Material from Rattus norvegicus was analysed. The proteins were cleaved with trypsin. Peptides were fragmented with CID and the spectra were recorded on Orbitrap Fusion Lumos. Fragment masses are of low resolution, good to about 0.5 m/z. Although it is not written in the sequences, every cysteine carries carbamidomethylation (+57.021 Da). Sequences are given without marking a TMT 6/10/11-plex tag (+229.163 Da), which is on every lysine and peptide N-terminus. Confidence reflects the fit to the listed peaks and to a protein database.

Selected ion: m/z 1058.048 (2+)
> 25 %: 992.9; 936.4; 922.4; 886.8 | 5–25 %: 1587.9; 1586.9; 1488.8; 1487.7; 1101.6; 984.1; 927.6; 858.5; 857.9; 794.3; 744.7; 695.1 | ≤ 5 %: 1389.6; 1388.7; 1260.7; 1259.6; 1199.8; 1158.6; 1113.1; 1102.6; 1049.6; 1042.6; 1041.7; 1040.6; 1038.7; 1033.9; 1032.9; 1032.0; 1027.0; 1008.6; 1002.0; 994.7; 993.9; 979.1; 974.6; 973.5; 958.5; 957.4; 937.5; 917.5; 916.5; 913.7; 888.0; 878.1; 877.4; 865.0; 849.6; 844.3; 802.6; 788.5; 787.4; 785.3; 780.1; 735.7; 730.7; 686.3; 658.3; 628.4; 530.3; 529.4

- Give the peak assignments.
  y5 at 529.4 | y6 +V at 628.4 | y12 at 1199.8 | b5 at 916.5 | b7 +GQ at 1101.6 | b8 +G at 1158.6 | b9 +T at 1259.6 | b10 +E at 1388.7 | b10^2 at 695.1 | b11 +V at 1487.7 | b11^2 at 744.7 | b12 +V at 1586.9 | b12^2 at 794.3 | b13^2 +Q at 857.9 | b14^2 +G at 886.8 | b15^2 +V at 936.4 | b16^2 +L at 992.9 | b5 iso1 at 917.5 | b7 iso1 at 1102.6

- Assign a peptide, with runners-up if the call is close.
  HYQEEGQGTEVVQGVLL
Reliability: 0.99

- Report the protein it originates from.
  Eukaryotic translation initiation factor 3 subunit H (Eif3h, Q6P9U8), residues 52 to 68; it is shared, with other genes numbering 1.

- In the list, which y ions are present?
  y5, y6 and y12.

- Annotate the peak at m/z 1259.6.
  m/z: 1259.6 | Ion: b9 | Description: the first 9 residues (HYQEEGQGT), charge 1+